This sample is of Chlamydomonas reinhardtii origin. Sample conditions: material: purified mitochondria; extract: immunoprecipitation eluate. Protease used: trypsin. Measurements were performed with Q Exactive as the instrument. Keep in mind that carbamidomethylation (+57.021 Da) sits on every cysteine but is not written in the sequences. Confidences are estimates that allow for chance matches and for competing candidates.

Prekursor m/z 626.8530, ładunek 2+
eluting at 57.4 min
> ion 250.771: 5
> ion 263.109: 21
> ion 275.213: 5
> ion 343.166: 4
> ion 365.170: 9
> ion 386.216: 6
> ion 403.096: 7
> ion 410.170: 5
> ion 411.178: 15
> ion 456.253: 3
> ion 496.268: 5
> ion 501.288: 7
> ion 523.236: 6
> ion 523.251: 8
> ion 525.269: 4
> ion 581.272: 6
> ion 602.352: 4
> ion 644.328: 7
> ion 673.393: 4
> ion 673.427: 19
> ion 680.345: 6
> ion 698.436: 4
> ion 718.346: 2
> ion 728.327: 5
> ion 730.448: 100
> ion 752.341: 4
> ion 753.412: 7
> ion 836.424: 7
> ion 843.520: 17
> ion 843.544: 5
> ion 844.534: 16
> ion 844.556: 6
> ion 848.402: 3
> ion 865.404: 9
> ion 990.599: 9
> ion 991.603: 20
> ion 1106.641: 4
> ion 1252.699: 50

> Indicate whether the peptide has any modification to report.
No modification to report.

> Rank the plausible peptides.
FDFLGGDIIKK - secure, 99%

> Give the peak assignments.
730.448 [y(7)], 1252.699 [precursor], 673.427 [y(6)], 843.520 [y(8)], 865.404 [b(8)], 990.599 [y(9)], 523.251 [b(4)], 410.170 [b(3)], 275.213 [y(2)]

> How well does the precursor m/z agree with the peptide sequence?
From the calculated m/z, 626.8504, an error of +4.1 ppm follows.